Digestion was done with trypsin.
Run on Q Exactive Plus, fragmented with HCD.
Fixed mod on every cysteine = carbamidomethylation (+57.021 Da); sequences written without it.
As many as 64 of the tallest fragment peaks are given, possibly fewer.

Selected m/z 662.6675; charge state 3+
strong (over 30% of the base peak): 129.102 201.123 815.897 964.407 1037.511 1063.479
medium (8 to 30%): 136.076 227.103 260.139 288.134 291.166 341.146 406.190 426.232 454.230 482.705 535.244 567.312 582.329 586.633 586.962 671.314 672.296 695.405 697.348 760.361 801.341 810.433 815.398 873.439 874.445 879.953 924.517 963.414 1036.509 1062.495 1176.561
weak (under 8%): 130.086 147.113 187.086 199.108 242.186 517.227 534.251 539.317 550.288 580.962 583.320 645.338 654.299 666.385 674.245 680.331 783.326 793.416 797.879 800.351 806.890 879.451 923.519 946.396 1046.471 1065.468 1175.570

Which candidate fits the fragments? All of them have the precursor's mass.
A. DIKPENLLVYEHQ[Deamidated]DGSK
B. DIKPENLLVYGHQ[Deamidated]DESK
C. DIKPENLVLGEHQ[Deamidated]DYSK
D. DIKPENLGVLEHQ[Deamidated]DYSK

Choose A, DIKPENLLVYEHQ[Deamidated]DGSK.

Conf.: 90%
Peak labels: {"129.10": "y1-H2O+", "130.09": "y1-NH3+", "136.08": "imm(Y)", "147.11": "y1+", "201.12": "a2+", "291.17": "y3+", "341.15": "internal PEN", "406.19": "y4+", "454.23": "internal PENL", "482.71": "y8++", "517.23": "y5-H2O+", "535.24": "y5+", "567.31": "internal PENLL", "583.32": "b5+", "586.63": "y15+++", "586.96": "y15+++ isotope", "666.39": "internal PENLLV", "672.30": "y6+", "680.33": "b6-NH3+", "697.35": "b6+", "783.33": "y7-H2O+", "793.42": "b7-NH3+", "801.34": "y7+", "806.89": "y14-NH3++", "810.43": "b7+", "815.40": "y14++", "815.90": "y14++ isotope", "879.45": "y15++", "879.95": "y15++ isotope", "923.52": "b8+", "946.40": "y8-H2O+", "964.41": "y8+", "1063.48": "y9+", "1176.56": "y10+"}